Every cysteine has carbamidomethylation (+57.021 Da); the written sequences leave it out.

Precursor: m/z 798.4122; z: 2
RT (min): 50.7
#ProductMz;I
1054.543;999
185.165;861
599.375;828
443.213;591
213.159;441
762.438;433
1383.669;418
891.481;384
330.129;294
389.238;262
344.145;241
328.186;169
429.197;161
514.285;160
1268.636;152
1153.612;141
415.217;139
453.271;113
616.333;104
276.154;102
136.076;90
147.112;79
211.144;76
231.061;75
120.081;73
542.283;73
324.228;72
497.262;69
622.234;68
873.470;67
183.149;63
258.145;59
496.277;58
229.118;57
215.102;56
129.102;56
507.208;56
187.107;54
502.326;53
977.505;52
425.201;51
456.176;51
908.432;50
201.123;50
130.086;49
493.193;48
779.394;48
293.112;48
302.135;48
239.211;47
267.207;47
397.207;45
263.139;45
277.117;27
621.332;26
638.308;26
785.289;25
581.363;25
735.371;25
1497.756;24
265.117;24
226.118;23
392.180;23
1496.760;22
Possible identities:
1. VLDDVYEYPILEK [0.99]
Mods: none
Chemical formula: C75H114N14O24
Calculated mass: 1594.8130 Da
Matched intensity: 89%
Source protein: Rap guanine nucleotide exchange factor 5 (RAPGEF5, Q92565)
Residues: 179-191
Fragment ions:
1054.543 → y8
185.165 → a2
599.375 → y5
443.213 → b4
213.159 → b2
762.438 → y6
1383.669 → y11
891.481 → y7
330.129 → int DDV
389.238 → y3
344.145 → int LDD
328.186 → b3
514.285 → a5
1268.636 → y10
1153.612 → y9
415.217 → a4
453.271 → int PILE
276.154 → y2
136.076 → Imm-Y
147.112 → y1
211.144 → int PI
231.061 → int DD
542.283 → b5
324.228 → int PIL
873.470 → y7-H2O
183.149 → int PI-CO
258.145 → y2-H2O
229.118 → int LD
215.102 → int DV
129.102 → y1-H2O
507.208 → int DVYE
187.107 → int DV-CO
502.326 → y4
425.201 → b4-H2O
456.176 → int YEY
201.123 → int LD-CO
130.086 → y1-NH3
493.193 → int DDVY
293.112 → int YE
263.139 → int VY
581.363 → y5-H2O
1497.756 → y12 M+1
265.117 → int YE-CO
392.180 → int VYE
1496.760 → y12

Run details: Taxon: Homo sapiens. Fragmentation was done with HCD.